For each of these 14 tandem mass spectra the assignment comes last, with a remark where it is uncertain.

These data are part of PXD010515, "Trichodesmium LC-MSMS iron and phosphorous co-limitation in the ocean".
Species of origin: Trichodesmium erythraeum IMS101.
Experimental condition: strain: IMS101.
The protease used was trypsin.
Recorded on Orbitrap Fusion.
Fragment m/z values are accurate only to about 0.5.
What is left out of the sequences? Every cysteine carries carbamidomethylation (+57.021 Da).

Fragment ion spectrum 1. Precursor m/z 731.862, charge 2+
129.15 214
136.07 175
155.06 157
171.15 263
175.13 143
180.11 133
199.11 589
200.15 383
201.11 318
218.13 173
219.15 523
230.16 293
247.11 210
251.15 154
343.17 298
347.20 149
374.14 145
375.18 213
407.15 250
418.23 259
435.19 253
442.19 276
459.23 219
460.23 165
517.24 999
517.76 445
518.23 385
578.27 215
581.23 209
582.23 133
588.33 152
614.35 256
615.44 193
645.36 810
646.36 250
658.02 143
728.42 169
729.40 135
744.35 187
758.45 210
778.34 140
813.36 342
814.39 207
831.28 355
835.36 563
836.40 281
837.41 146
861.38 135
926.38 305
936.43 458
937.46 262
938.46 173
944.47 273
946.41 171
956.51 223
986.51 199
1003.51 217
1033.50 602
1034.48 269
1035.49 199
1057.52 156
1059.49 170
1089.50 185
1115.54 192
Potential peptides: {"IHTNDYSLLSTQA": "secure, 99%"}
Modifications: none
Formula: C63H99N17O23
Share of listed intensity explained: 16%
Taxon: Trichodesmium erythraeum
Peak identities: 136.07 [immonium Y], 218.13 [y2], 251.15 [b2], 581.23 [b5], 614.35 [y6-H2O or b11-H2O²⁺], 744.35 [b6], 813.36 [b7-H2O], 814.39 [b7-H2O+i], 831.28 [b7], 926.38 [b8-H2O], 944.47 [b8], 1057.52 [b9]

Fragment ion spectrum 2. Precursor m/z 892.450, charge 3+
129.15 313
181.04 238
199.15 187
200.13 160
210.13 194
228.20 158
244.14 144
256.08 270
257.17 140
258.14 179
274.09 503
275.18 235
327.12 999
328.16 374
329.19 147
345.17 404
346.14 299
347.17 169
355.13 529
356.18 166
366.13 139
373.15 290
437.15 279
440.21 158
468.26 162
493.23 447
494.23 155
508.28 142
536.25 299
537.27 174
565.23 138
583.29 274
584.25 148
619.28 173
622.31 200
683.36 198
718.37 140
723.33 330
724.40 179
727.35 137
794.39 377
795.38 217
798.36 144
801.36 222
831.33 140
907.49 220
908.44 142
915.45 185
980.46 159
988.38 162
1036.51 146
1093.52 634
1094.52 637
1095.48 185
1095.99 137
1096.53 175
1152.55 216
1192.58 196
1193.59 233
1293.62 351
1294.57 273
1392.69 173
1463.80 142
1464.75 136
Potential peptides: {"ESGVIDVFPMHAVTVGEIATEFAQK": "secure, 99%"}
Modifications: none
Formula: C120H187N29O38S
Share of listed intensity explained: 55%
Taxon: Trichodesmium erythraeum
Peak identities: 129.15 [y1-H2O], 256.08 [b3-H2O], 258.14 [y2-NH3], 274.09 [b3], 275.18 [y2], 345.17 [a4], 355.13 [b4-H2O], 356.18 [b4-H2O+i], 373.15 [b4], 468.26 [b5-H2O], 493.23 [y4], 494.23 [y4+i], 583.29 [b6-H2O], 622.31 [y5], 723.33 [y6], 724.40 [y6+i], 794.39 [y7], 795.38 [y7+i], 801.36 [y15²⁺ or y22³⁺], 907.49 [y8], 908.44 [y8+i], 915.45 [y17²⁺], 988.38 [y18²⁺], 1036.51 [y9], 1093.52 [y10], 1095.99 [y20²⁺], 1152.55 [y21²⁺], 1192.58 [y11], 1293.62 [y12], 1294.57 [y12+i], 1392.69 [y13], 1463.80 [y14], 1464.75 [y14+i]

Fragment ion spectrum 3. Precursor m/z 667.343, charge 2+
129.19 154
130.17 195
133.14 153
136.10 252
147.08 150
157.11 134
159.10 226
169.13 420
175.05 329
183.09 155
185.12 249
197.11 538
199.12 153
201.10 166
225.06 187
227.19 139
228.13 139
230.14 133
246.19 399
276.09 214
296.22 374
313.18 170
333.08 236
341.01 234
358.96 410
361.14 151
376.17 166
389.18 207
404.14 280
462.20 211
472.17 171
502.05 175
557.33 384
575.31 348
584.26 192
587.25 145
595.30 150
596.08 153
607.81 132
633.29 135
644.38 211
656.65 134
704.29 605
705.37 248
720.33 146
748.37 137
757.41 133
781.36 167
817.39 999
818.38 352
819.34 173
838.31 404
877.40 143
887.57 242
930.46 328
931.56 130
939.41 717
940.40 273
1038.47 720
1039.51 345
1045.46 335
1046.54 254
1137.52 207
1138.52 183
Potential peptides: {"VPVVTGALMMCR": "secure, 99%"}
Modifications: only the fixed ones
Formula: C56H100N16O15S3
Share of listed intensity explained: 29%
Taxon: Trichodesmium erythraeum
Peak identities: 157.11 [y1-H2O], 169.13 [a2], 175.05 [y1], 197.11 [b2], 296.22 [b3], 781.36 [y6], 838.31 [y7], 939.41 [y8], 940.40 [y8+i], 1038.47 [y9], 1039.51 [y9+i], 1137.52 [y10], 1138.52 [y10+i]

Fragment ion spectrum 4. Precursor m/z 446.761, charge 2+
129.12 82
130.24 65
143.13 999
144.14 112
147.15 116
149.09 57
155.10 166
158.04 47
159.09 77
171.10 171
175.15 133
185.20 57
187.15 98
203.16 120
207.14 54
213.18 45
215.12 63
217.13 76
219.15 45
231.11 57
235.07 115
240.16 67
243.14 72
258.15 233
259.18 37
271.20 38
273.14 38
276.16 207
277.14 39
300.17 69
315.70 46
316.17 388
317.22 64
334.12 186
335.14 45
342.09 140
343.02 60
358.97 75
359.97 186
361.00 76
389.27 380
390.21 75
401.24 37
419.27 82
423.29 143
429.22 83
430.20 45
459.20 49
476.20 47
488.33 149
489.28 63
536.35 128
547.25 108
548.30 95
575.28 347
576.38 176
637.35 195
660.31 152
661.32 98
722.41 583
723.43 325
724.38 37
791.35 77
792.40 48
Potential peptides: {"AVFSVLEK": "secure, 99%"}
Modifications: none
Formula: C42H69N9O12
Share of listed intensity explained: 48%
Taxon: Trichodesmium erythraeum
Peak identities: 129.12 [y1-H2O], 143.13 [a2], 147.15 [y1], 171.10 [b2], 258.15 [y2-H2O], 276.16 [y2], 300.17 [b3-H2O], 389.27 [y3], 390.21 [y3+i], 488.33 [y4], 489.28 [y4+i], 575.28 [y5], 576.38 [y5+i], 722.41 [y6], 723.43 [y6+i]

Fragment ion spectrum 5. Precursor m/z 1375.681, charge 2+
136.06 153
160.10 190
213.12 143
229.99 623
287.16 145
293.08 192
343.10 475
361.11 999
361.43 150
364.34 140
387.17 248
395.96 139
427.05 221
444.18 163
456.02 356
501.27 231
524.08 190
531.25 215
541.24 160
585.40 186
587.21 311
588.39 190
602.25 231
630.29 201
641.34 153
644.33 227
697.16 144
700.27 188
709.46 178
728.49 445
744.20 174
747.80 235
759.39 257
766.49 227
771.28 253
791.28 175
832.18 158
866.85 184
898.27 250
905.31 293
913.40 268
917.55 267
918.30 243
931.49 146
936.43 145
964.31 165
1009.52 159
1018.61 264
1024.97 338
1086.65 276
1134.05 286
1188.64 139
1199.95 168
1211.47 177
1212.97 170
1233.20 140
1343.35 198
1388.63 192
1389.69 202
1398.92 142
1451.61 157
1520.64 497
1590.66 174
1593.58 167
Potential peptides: {"NDMLILASSGTGAMEAGIINFLSPGDR": "secure, 99%"}
Modifications: none
Formula: C117H192N32O40S2
Share of listed intensity explained: 40%
Taxon: Trichodesmium erythraeum
Peak identities: 213.12 [b2-NH3], 229.99 [b2], 343.10 [b3-H2O], 361.11 [b3], 427.05 [y4-NH3], 444.18 [y4], 456.02 [b4-H2O], 531.25 [y5], 587.21 [b5], 644.33 [y6], 700.27 [b6], 771.28 [b7], 791.28 [y7], 905.31 [y8], 917.55 [a9], 1018.61 [y9], 1188.64 [y11], 1388.63 [y13], 1389.69 [y13+i], 1590.66 [y15]

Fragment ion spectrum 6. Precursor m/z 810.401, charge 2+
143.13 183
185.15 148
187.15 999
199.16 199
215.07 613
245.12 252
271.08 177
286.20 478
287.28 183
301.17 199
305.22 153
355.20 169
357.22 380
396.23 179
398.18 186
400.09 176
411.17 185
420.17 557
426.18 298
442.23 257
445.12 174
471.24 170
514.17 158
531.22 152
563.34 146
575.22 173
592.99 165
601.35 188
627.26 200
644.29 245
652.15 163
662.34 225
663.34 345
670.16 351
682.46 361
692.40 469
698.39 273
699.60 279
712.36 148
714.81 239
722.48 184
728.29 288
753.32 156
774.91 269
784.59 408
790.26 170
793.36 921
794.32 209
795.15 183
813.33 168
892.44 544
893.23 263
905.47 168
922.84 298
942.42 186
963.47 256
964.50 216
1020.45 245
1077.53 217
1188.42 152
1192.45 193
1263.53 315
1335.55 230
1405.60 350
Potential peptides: {"TLAAADNAVMLEDSAK": "secure, 99%"}
Modifications: none
Formula: C67H114N18O26S
Share of listed intensity explained: 41%
Taxon: Trichodesmium erythraeum
Peak identities: 187.15 [a2], 215.07 [b2], 286.20 [b3], 305.22 [y3], 357.22 [b4], 420.17 [y4], 531.22 [y5-H2O], 644.29 [y6-H2O], 662.34 [y6], 728.29 [b8], 793.36 [y7], 794.32 [y7+i], 892.44 [y8], 963.47 [y9], 1077.53 [y10], 1192.45 [y11], 1263.53 [y12], 1405.60 [y14]

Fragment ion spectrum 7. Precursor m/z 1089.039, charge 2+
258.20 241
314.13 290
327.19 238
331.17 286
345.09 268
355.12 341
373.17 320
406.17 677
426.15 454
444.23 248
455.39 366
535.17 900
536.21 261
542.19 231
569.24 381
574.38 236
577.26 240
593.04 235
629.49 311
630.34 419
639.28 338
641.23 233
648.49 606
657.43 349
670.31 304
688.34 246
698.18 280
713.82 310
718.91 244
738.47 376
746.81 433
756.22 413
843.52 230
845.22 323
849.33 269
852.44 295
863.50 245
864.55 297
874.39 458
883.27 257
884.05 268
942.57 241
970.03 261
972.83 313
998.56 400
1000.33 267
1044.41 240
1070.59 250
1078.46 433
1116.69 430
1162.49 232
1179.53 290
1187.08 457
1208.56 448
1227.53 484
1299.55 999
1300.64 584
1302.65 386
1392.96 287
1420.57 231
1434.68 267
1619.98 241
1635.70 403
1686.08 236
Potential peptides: {"VALEENLTQTSQTNIEMQK": "secure, 99%"}
Modifications: none
Formula: C90H153N25O35S
Share of listed intensity explained: 26%
Taxon: Trichodesmium erythraeum
Peak identities: 258.20 [y2-NH3], 406.17 [y3], 535.17 [y4], 536.21 [y4+i], 542.19 [b5], 639.28 [b6-NH3], 648.49 [y5], 852.44 [b8-H2O], 863.50 [y7], 883.27 [y15²⁺], 998.56 [b9], 1078.46 [y9], 1162.49 [y10-NH3], 1179.53 [y10], 1635.70 [y14]

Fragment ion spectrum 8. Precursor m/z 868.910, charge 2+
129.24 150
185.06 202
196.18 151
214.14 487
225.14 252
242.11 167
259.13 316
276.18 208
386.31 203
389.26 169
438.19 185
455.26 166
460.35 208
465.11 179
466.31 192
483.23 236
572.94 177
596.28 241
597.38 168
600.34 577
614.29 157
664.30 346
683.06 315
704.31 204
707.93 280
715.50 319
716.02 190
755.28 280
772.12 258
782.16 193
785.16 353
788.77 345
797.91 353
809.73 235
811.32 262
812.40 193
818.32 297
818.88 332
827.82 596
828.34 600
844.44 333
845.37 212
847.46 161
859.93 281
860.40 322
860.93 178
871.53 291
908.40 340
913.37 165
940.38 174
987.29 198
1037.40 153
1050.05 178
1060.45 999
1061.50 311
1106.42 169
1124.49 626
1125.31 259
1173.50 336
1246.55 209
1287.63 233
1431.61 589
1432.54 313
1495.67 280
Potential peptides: {"QIGSNLSEEDGM(ox)ALTR": "secure, 99%"}
Modifications: oxidation on M12
Formula: C69H117N21O29S
Share of listed intensity explained: 28%
Taxon: Trichodesmium erythraeum
Peak identities: 214.14 [a2], 225.14 [b2-NH3], 242.11 [b2], 276.18 [y2], 386.31 [b4], 389.26 [y3], 460.35 [y4], 483.23 [b5-NH3], 596.28 [b6-NH3], 664.30 [y6], 811.32 [b8-H2O], 859.93 [precursor-H2O²⁺], 908.40 [y8], 940.38 [b9-H2O], 1037.40 [y9], 1106.42 [y10-H2O], 1124.49 [y10], 1125.31 [y10+i], 1495.67 [y14]

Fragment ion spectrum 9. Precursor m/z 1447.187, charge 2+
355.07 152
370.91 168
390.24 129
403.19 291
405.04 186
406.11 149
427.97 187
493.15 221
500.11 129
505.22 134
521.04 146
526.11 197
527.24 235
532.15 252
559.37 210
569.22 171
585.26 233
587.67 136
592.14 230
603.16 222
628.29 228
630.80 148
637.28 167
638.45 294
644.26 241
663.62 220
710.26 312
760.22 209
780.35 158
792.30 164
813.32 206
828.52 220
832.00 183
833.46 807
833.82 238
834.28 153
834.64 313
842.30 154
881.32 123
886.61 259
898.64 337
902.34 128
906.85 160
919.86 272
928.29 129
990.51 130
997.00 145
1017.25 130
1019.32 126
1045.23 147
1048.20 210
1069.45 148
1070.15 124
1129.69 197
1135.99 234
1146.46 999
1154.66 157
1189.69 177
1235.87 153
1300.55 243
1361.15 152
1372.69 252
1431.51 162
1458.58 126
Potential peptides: {"WSEAIADYNQVIELDPTDPVAYNNR": "uncertain, 60%", "other": "uncertain, 40%"}
Peak identities: 403.19 [b3 or y3], 559.37 [a5], 569.22 [b5-H2O], 637.28 [y5], 833.46 [y7], 1146.46 [y10], 1372.69 [b12-H2O]

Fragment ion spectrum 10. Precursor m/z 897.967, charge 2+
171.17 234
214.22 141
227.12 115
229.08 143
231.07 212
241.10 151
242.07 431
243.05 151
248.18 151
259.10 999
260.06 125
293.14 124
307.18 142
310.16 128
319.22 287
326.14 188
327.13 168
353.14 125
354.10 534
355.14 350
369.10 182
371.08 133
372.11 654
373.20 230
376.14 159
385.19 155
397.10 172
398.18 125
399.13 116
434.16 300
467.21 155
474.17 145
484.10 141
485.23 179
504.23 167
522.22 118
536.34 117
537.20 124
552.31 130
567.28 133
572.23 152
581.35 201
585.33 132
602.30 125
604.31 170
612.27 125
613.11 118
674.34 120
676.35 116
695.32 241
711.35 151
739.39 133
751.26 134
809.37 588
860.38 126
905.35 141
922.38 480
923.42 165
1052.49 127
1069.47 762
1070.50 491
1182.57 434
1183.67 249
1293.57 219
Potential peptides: {"EELLQIFLNNFDATK": "secure, 99%"}
Modifications: none
Formula: C82H127N19O26
Share of listed intensity explained: 54%
Taxon: Trichodesmium erythraeum
Peak identities: 231.07 [a2 or y2-NH3], 241.10 [b2-H2O], 248.18 [y2], 259.10 [b2], 319.22 [y3], 354.10 [b3-H2O], 372.11 [b3], 373.20 [b3+i], 434.16 [y4], 467.21 [b4-H2O], 485.23 [b4], 581.35 [y5], 585.33 [a5], 695.32 [y6], 809.37 [y7], 922.38 [y8], 923.42 [y8+i], 1052.49 [y9-NH3], 1069.47 [y9], 1070.50 [y9+i], 1182.57 [y10], 1183.67 [y10+i]

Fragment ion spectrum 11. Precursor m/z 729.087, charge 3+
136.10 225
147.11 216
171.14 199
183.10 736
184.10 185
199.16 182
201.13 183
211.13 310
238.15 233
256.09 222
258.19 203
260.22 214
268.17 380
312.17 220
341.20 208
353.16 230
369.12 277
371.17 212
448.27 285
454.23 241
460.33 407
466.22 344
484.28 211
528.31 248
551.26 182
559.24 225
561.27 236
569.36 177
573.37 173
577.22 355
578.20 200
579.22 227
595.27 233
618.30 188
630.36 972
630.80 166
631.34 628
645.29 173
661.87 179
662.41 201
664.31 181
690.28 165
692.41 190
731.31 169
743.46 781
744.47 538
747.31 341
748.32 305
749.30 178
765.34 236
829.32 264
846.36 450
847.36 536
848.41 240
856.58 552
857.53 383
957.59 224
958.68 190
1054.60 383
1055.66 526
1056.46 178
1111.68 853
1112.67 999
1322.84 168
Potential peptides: {"ETYNSLGVPIGPTLIGISILK": "secure, 99%"}
Modifications: none
Formula: C101H169N23O30
Share of listed intensity explained: 42%
Taxon: Trichodesmium erythraeum
Peak identities: 136.10 [immonium Y], 147.11 [y1], 260.22 [y2], 460.33 [y4], 528.31 [y10²⁺], 573.37 [y5], 577.22 [b5-H2O], 595.27 [b5], 630.36 [y6], 661.87 [y13²⁺], 690.28 [b6-H2O], 743.46 [y7], 747.31 [b7-H2O], 765.34 [b7], 846.36 [b8-H2O], 847.36 [b8-NH3], 848.41 [b8-NH3+i], 856.58 [y8], 857.53 [y8+i], 957.59 [y9], 1054.60 [y10], 1111.68 [y11]

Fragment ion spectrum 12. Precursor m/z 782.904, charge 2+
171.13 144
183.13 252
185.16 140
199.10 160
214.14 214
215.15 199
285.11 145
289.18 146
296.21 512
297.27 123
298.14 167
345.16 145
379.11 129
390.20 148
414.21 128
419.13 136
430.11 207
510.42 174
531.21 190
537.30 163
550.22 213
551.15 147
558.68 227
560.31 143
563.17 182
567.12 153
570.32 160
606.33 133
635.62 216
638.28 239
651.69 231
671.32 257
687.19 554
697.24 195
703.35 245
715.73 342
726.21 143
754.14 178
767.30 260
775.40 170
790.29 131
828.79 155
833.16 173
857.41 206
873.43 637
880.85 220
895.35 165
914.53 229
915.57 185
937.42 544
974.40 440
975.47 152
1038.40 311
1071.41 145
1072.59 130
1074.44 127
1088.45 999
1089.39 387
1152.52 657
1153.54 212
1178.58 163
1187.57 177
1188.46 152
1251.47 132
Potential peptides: {"VTLVNTGLETM(ox)TGGR": "secure, 99%"}
Modifications: oxidation on M11
Formula: C64H113N19O24S
Share of listed intensity explained: 26%
Taxon: Trichodesmium erythraeum
Peak identities: 183.13 [b2-H2O], 214.14 [y2-H2O], 289.18 [y3], 296.21 [b3-H2O], 390.20 [y4], 537.30 [y5], 638.28 [y6], 767.30 [y7], 937.42 [y9], 1038.40 [y10], 1152.52 [y11], 1153.54 [y11+i], 1251.47 [y12]

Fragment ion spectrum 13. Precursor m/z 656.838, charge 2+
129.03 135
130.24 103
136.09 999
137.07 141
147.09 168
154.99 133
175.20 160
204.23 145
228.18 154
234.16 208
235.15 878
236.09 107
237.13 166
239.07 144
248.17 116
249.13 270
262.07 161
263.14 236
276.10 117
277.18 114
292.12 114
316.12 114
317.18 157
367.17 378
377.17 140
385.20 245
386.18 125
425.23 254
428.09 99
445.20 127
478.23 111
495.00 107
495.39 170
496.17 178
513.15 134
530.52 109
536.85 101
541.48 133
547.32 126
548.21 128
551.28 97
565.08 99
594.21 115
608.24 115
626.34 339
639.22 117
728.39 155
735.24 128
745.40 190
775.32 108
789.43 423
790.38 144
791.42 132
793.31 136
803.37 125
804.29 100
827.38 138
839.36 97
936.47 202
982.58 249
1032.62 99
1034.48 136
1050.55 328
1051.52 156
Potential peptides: {"YVNFYIQHTK": "secure, 99%"}
Modifications: none
Formula: C63H89N15O16
Share of listed intensity explained: 35%
Taxon: Trichodesmium erythraeum
Peak identities: 147.09 [y1], 235.15 [a2], 248.17 [y2], 263.14 [b2], 367.17 [y3-H2O], 377.17 [b3], 385.20 [y3], 496.17 [a4 or y4-NH3], 513.15 [y4], 626.34 [y5], 789.43 [y6], 790.38 [y6+i], 936.47 [y7], 1050.55 [y8], 1051.52 [y8+i]

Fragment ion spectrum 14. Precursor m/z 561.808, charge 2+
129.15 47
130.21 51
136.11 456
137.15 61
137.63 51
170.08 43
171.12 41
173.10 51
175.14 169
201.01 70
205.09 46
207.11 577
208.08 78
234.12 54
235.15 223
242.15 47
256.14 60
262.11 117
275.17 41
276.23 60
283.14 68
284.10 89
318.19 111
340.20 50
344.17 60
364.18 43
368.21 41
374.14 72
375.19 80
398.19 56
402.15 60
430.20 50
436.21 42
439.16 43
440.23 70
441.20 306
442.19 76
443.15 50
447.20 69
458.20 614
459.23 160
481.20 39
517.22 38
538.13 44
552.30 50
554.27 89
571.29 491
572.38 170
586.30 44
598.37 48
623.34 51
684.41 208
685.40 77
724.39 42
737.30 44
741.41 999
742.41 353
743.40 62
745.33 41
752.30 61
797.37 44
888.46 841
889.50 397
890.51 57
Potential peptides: {"AYFGLLPWR": "secure, 99%"}
Modifications: none
Formula: C57H79N13O11
Share of listed intensity explained: 74%
Taxon: Trichodesmium erythraeum
Peak identities: 136.11 [immonium Y], 175.14 [y1], 207.11 [a2], 235.15 [b2], 344.17 [y2-NH3], 364.18 [b3-H2O], 439.16 [b4], 440.23 [y3-H2O], 441.20 [y3-NH3], 442.19 [y3-NH3+i], 458.20 [y3], 459.23 [y3+i], 552.30 [b5], 554.27 [y4-NH3], 571.29 [y4], 572.38 [y4+i], 684.41 [y5], 685.40 [y5+i], 724.39 [y6-NH3], 741.41 [y6], 742.41 [y6+i], 888.46 [y7], 889.50 [y7+i]